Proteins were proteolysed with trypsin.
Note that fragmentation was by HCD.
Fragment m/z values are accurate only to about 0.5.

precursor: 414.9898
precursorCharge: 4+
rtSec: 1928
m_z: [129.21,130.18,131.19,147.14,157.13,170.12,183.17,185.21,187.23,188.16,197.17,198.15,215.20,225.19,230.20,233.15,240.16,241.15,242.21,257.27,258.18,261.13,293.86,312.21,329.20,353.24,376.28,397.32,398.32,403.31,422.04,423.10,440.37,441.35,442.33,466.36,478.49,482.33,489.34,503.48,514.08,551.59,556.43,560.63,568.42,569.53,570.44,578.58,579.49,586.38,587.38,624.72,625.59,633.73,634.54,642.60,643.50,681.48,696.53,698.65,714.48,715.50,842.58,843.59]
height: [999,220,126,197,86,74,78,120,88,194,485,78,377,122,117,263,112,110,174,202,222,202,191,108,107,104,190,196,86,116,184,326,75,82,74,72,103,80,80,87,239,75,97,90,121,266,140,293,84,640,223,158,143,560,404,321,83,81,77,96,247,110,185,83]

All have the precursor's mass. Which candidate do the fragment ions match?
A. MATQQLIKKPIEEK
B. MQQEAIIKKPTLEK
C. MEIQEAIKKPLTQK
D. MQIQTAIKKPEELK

Choose C, MEIQEAIKKPLTQK.

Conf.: firm, 99%
Peak annotations:
mz,ion
129.21,y1-H2O
586.38,y5
642.60,y11++
578.58,y10++
233.15,a2
714.48,y6
514.08,y9++
587.38,y5 13C
258.18,y2-NH3
261.13,b2
147.14,y1
293.86,y5++
376.28,y3
842.58,y7
422.04,y7++
568.42,y5-H2O
715.50,y6 13C
478.49,y8++
843.59,y7 13C
489.34,y4
696.53,y6-H2O
466.36,y12+++